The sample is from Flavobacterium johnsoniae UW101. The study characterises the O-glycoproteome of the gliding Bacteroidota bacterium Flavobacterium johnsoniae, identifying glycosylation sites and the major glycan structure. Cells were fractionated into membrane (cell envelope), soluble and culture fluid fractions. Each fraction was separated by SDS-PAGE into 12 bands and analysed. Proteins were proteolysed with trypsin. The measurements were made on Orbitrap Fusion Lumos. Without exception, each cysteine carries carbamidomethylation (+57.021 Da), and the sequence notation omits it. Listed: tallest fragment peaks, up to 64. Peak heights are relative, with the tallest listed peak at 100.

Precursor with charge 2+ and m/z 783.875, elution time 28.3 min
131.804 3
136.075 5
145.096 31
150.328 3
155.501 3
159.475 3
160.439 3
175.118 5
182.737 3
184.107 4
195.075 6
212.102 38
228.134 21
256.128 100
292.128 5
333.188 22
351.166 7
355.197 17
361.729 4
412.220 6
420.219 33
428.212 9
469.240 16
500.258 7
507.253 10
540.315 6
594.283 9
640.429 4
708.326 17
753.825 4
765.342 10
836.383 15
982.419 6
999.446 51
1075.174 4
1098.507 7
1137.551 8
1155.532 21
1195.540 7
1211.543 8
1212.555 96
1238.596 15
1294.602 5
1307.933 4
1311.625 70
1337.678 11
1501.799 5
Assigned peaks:
175.118,y(1) +R
333.188,y(3) +TG
420.219,y(4) +S
507.253,y(5) +S
594.283,y(6) +S
708.326,y(7) +N
836.383,y(8) +Q
999.446,y(9) +Y
1098.507,y(10) +V
1155.532,y(11) +G
1212.555,y(12) +G
1311.625,y(13) +V
256.128,b(2) +(+26)-TQ
355.197,b(3) +V
412.220,b(4) +G
469.240,b(5) +G
982.419,y(9)-NH3
1195.540,y(12)-NH3
1294.602,y(13)-NH3
228.134,a(2)
292.128,int. YQ
136.075,immonium Y
Candidate: (+26)-TQVGGVYQNSSSTGR
P(correct): 80%
Alternatives: none close
Precursor neutral mass: 1565.735 Da